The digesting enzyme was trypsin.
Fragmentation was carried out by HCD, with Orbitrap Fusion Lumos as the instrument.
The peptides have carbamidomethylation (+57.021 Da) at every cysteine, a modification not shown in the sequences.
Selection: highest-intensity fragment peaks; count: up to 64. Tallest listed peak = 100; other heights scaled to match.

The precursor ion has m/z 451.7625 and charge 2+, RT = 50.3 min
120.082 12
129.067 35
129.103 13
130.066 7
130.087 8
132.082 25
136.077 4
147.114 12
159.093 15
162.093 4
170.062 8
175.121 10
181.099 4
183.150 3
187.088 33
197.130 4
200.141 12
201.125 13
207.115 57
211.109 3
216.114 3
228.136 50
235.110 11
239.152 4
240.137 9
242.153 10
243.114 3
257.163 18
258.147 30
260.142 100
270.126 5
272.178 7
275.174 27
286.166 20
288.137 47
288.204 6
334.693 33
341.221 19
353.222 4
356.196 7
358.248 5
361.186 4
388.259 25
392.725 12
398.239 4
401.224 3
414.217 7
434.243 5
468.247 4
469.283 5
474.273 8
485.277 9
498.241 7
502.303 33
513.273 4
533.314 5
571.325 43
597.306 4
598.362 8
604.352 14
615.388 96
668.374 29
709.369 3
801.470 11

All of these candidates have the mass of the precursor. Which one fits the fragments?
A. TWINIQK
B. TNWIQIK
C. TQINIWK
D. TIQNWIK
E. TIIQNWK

A, which is TWINIQK. Count the b and y ions that match: 8 for A, 3 for B, 2 for C, 2 for D and 2 for E.

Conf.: 99%
Fragment assignments: y1-H2O at 129.103 | y1-NH3 at 130.087 | y1 at 147.114 | imm. W at 159.093 | internal-IN-CO at 200.141 | internal-IN at 228.136 | internal-IQ at 242.153 | y2-H2O at 257.163 | y2-NH3 at 258.147 | a2 at 260.142 | b2-H2O at 270.126 | y2 at 275.174 | b2 at 288.137 | internal-INI at 341.221 | internal-NIQ at 356.196 | y3 at 388.259 | y6-NH3++ at 392.725 | b3 at 401.224 | internal-WIN at 414.217 | internal-INIQ at 469.283 | y4-NH3 at 485.277 | b4-NH3 at 498.241 | y4 at 502.303 | y5-NH3 at 598.362 | y5 at 615.388 | y6 at 801.470